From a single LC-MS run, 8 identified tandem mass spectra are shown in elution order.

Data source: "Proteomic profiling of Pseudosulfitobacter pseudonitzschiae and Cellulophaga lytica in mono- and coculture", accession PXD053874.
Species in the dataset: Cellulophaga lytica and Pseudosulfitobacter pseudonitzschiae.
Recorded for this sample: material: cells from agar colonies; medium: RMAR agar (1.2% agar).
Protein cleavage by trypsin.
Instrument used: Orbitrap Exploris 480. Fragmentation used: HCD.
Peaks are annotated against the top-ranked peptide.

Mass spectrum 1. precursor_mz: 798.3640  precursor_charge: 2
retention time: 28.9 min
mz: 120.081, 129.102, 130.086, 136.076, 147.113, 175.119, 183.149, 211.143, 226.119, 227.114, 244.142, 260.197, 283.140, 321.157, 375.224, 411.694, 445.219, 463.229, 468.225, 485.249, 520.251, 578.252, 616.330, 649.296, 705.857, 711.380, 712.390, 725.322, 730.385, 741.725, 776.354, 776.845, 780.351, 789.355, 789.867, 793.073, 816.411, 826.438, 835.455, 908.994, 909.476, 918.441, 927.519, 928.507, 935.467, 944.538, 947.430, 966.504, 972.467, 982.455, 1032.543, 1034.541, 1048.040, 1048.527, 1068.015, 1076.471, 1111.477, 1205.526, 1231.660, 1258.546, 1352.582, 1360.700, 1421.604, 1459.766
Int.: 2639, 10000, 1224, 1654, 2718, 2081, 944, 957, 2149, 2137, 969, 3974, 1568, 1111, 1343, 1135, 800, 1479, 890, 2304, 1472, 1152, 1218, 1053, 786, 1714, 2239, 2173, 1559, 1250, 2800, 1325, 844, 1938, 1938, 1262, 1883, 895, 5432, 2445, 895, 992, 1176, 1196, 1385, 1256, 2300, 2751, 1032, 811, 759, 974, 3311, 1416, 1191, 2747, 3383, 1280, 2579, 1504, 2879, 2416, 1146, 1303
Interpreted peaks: 175.119 [y1] | 485.249 [y3] | 947.430 [y7] | 1076.471 [y8] | 1205.526 [y9] | 1352.582 [y10] | 244.142 [b2] | 520.251 [b4] | 649.296 [b5] | 1111.477 [b9] | 1258.546 [b10] | 1421.604 [b11] | 321.157 [y2-NH3] | 468.225 [y3-NH3] | 227.114 [b2-NH3] | 789.355 [precursor-H2O++] | 120.081 [Imm-F] | 136.076 [Imm-Y]
Putative peptide: SRFEEMTTEFYR
Match probability: 99%
Alternatives: n/a
Cleavages seen: 7 of 11
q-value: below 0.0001
From protein: 3-oxoacyl-(Acyl-carrier-protein) reductase (Celly_0302, F0RHM8)
Taxon: Cellulophaga lytica
Likely interfering peptide: GNKYDFPIVEGTEKEQAIDIK, charge 3, m/z 798.75; its peaks: 147.113 [y1] | 260.197 [y2] | 375.224 [y3] | 463.229 [b4] | 725.322 [b6] | 935.467 [b8] | 944.538 [y8] | 1231.660 [y11] | 1360.700 [y12] | 1459.766 [y13]

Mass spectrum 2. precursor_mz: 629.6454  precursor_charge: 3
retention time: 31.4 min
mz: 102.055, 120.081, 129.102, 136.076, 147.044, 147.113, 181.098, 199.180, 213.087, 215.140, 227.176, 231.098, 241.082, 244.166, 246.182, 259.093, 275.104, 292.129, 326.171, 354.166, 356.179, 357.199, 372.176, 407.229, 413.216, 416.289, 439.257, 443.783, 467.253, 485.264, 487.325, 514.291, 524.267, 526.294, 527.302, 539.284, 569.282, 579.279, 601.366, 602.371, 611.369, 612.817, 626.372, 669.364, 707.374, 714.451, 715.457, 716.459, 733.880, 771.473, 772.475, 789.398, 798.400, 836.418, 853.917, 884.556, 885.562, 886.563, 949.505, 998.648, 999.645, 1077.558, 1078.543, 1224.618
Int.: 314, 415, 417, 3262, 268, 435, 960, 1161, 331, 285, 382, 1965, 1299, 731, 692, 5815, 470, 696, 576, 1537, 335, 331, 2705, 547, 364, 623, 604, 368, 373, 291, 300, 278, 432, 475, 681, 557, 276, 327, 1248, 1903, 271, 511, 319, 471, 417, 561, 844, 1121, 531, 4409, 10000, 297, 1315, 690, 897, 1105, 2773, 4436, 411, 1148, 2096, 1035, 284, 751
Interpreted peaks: 147.113 [y1] | 244.166 [y2] | 407.229 [y3] | 579.279 [y5] | 707.374 [y6] | 836.418 [y7] | 949.505 [y8] | 1077.558 [y10] | 539.284 [y10++] | 1224.618 [y11] | 612.817 [y11++] | 669.364 [y12++] | 733.880 [y13++] | 798.400 [y14++] | 292.129 [b2] | 129.102 [y1-H2O] | 789.398 [y14-H2O++] | 853.917 [y15-NH3++] | 275.104 [b2-NH3] | 102.055 [Imm-E] | 120.081 [Imm-F] | 136.076 [Imm-Y]
Putative peptide: YQEELFGAIEKGDYPK
Match probability: 99%
Alternatives: n/a
Cleavages seen: 12 of 15
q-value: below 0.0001
From protein: catalase (Celly_3031, F0RDA6)
Taxon: Cellulophaga lytica
Likely interfering peptide: EELIGINAGIVK, charge 2, m/z 628.37; its peaks: 246.182 [y2] | 259.093 [b2] | 372.176 [b3] | 416.289 [y4] | 485.264 [b4] | 487.325 [y5] | 601.366 [y6] | 714.451 [y7] | 771.473 [y8] | 884.556 [y9]

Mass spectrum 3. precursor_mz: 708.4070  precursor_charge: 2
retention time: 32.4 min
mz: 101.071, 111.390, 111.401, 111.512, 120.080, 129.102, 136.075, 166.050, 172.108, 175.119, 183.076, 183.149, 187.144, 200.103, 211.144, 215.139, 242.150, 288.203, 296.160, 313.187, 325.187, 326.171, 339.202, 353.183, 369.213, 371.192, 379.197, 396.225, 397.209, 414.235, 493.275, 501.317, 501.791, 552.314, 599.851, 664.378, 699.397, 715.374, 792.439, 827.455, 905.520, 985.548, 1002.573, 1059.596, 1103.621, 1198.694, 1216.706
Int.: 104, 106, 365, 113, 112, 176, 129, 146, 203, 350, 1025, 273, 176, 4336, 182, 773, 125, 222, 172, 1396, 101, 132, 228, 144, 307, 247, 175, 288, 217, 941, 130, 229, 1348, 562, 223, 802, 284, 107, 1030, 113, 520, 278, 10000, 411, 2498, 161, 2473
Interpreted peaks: 175.119 [y1] | 288.203 [y2] | 501.317 [y4] | 664.378 [y5] | 792.439 [y6] | 905.520 [y7] | 1002.573 [y8] | 501.791 [y8++] | 1103.621 [y9] | 552.314 [y9++] | 1216.706 [y10] | 200.103 [b2] | 313.187 [b3] | 414.235 [b4] | 985.548 [y8-NH3] | 1198.694 [y10-H2O] | 599.851 [y10-H2O++] | 183.076 [b2-NH3] | 296.160 [b3-NH3] | 396.225 [b4-H2O] | 397.209 [b4-NH3] | 493.275 [b5-H2O] | 172.108 [a2] | 699.397 [precursor-H2O++] | 183.149 [internal PL-CO] | 187.144 [internal LT-CO] | 211.144 [internal PL] | 215.139 [internal LT] | 242.150 [internal QL] | 339.202 [internal PLQ] | 715.374 [internal PLQYNV] | 101.071 [Imm-Q] | 136.075 [Imm-Y]
Putative peptide: AQLTPLQYNVLR
Match probability: 99%
Alternatives: n/a
Cleavages seen: 9 of 11
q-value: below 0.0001
From protein: peptide-methionine (R)-S-oxide reductase (Celly_0189, F0RGJ9)
Taxon: Cellulophaga lytica

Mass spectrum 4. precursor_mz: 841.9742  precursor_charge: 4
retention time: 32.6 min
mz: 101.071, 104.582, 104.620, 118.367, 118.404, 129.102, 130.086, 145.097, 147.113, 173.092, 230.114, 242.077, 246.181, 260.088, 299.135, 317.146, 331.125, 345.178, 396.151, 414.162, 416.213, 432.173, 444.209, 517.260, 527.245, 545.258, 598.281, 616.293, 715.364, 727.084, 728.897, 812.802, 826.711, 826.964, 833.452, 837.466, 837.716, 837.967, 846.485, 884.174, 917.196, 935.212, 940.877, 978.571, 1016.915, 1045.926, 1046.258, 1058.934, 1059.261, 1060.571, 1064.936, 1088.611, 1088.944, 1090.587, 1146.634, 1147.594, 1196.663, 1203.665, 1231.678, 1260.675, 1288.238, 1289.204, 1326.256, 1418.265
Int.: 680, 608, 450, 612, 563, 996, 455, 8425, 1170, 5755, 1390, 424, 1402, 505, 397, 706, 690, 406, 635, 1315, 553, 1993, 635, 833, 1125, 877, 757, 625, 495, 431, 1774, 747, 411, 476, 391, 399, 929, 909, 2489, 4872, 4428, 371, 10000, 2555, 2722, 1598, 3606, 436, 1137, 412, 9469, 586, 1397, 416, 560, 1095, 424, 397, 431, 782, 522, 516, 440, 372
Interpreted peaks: 147.113 [y1] | 246.181 [y2] | 727.084 [y20+++] | 812.802 [y23+++] | 846.485 [y24+++] | 884.174 [y25+++] | 917.196 [y26+++] | 940.877 [y27+++] | 978.571 [y28+++] | 1016.915 [y29+++] | 1045.926 [y30+++] | 1064.936 [y31+++] | 1088.611 [y32+++] | 173.092 [b2] | 230.114 [b3] | 317.146 [b4] | 432.173 [b5] | 545.258 [b6] | 616.293 [b7] | 715.364 [b8] | 129.102 [y1-H2O] | 130.086 [y1-NH3] | 299.135 [b4-H2O] | 414.162 [b5-H2O] | 527.245 [b6-H2O] | 598.281 [b7-H2O] | 145.097 [a2] | 517.260 [a6] | 837.466 [precursor-H2O++++] | 837.716 [precursor-NH3++++] | 242.077 [internal GSD-H2O] | 260.088 [internal GSD] | 331.125 [internal AGSD] | 837.967 [precursor-NH3++++ isotope] | 1046.258 [y30+++ isotope] | 1088.944 [y32+++ isotope]
Putative peptide: TAGSDIAVITSGIPRKPGMTREELIGINAGIVK
Match probability: 90%
Alternatives: n/a
Cleavages seen: 13 of 32
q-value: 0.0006
From protein: Malate dehydrogenase (mdh, F0RGC3)
Taxon: Cellulophaga lytica

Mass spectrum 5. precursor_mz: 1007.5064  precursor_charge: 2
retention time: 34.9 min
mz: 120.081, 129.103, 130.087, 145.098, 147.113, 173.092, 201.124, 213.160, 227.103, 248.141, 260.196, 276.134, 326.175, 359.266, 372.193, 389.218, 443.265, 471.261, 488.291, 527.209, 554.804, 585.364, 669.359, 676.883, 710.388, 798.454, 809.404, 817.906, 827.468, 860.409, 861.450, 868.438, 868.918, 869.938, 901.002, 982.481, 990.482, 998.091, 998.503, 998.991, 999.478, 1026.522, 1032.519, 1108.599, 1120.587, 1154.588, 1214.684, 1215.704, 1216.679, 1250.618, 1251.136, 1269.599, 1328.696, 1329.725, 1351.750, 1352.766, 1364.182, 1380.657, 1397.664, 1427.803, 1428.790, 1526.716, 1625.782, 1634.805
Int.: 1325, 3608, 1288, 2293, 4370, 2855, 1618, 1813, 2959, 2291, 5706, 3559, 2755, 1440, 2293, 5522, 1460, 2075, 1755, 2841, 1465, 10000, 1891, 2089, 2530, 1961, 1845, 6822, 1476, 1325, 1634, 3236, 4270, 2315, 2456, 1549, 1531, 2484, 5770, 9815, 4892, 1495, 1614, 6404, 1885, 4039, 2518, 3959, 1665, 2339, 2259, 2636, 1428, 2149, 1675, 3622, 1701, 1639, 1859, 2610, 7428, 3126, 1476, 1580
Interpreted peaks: 147.113 [y1] | 260.196 [y2] | 669.359 [y5] | 1026.522 [y8] | 1154.588 [y10] | 1269.599 [y11] | 1397.664 [y12] | 1526.716 [y13] | 1625.782 [y14] | 869.938 [y15++] | 276.134 [b2] | 389.218 [b3] | 488.291 [b4] | 860.409 [b7] | 129.103 [y1-H2O] | 130.087 [y1-NH3] | 1380.657 [y12-NH3] | 372.193 [b3-NH3] | 471.261 [b4-NH3] | 248.141 [a2] | 998.503 [precursor-H2O++] | 998.991 [precursor-NH3++] | 120.081 [Imm-F]
Putative peptide: QFLVEQDGANKDFFDIK
Match probability: 99%
Alternatives: n/a
Cleavages seen: 10 of 16
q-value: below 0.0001
From protein: Putative CBS domain and cyclic nucleotide-regulated nucleotidyltransferase (Celly_2061, F0REA8)
Taxon: Cellulophaga lytica

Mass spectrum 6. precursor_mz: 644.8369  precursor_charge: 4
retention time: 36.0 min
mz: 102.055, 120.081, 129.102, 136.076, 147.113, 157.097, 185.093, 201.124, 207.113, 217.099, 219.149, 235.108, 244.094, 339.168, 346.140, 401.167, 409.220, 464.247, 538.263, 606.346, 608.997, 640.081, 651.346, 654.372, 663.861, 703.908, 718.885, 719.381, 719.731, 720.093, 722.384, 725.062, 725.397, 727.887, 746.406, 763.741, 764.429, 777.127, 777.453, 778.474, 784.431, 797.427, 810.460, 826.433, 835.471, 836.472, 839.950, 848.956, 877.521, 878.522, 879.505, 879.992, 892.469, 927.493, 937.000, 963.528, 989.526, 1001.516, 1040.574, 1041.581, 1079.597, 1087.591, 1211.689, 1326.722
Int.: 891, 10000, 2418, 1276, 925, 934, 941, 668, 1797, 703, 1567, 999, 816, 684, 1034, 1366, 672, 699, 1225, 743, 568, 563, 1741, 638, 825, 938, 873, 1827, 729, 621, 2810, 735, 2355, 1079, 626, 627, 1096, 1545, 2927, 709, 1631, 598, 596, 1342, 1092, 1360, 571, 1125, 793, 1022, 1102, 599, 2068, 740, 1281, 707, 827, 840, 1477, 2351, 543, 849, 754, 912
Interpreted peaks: 147.113 [y1] | 654.372 [y11++] | 703.908 [y12++] | 777.453 [y13++] | 879.505 [y15++] | 937.000 [y16++] | 1001.516 [y17++] | 244.094 [b2] | 129.102 [y1-H2O] | 339.168 [b3-H2O] | 102.055 [a1] | 120.081 [Imm-F]
Putative peptide: ENLAFEDGFFVNDKAHQLQIIK
Match probability: 90%
Alternatives: n/a
Cleavages seen: 8 of 21
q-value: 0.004
From protein: LmbE family protein (Celly_3144, F0RE06)
Taxon: Cellulophaga lytica

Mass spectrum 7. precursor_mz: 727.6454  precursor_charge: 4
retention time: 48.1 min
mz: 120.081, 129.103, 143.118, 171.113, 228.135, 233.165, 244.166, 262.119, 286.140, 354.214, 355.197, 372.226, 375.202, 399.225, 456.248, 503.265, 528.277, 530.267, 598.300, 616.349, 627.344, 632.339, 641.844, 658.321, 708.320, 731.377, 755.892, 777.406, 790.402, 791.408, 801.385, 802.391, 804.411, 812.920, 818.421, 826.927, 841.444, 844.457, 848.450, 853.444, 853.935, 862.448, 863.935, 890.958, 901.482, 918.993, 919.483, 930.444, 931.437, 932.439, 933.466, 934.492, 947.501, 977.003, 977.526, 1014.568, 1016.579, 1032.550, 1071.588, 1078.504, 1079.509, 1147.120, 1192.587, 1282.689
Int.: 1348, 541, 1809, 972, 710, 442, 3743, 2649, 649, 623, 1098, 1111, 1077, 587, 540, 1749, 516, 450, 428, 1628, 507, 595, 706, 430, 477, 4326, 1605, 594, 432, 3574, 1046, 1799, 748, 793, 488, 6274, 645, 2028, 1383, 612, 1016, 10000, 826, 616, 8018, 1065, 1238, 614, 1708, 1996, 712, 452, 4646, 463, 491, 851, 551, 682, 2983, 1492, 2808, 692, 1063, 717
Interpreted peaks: 244.166 [y2] | 372.226 [y3] | 503.265 [y4] | 616.349 [y5] | 731.377 [y6] | 844.457 [y7] | 901.482 [y8] | 1014.568 [y9] | 1071.588 [y10] | 528.277 [b5] | 627.344 [b6] | 1016.579 [b9] | 1282.689 [b11] | 641.844 [b11++] | 755.892 [b13++] | 791.408 [b14++] | 826.927 [b15++] | 862.448 [b16++] | 918.993 [b17++] | 947.501 [b18++] | 1032.550 [b20++] | 129.103 [y1-H2O] | 354.214 [y3-H2O] | 355.197 [y3-NH3] | 818.421 [b15-NH3++] | 853.444 [b16-H2O++] | 853.935 [b16-NH3++] | 143.118 [internal IG-CO] | 171.113 [internal IG] | 228.135 [internal GIG] | 286.140 [internal GLD] | 399.225 [internal IGLD]
Putative peptide: VNGKEVYLIHEPMAAAIGIGLDIMQPK
Match probability: 99%
Alternatives: n/a
Cleavages seen: 17 of 26
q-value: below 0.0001
From protein: Cell shape-determining protein MreB (mreB, F0RCD1)
Taxon: Cellulophaga lytica

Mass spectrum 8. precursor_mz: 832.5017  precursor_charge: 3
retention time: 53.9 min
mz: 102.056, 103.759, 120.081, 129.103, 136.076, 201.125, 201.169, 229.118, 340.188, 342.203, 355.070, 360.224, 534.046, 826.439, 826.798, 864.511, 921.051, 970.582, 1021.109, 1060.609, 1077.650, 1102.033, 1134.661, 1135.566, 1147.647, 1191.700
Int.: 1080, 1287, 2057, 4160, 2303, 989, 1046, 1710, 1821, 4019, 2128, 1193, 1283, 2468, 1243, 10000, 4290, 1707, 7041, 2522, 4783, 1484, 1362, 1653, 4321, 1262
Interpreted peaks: 1060.609 [y9] | 1147.647 [y10] | 864.511 [y15++] | 921.051 [y16++] | 970.582 [y17++] | 1021.109 [y18++] | 1077.650 [y19++] | 1191.700 [y21++] | 229.118 [b2] | 342.203 [b3] | 201.125 [a2] | 340.188 [internal LPE] | 102.056 [Imm-E] | 120.081 [Imm-F]
Putative peptide: IDIITVLPELLKSPFEASILKR
Match probability: 90%
Alternatives: n/a
Cleavages seen: 9 of 21
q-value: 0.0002
From protein: tRNA (guanine-N(1)-)-methyltransferase (trmD, F0RFA5)
Taxon: Cellulophaga lytica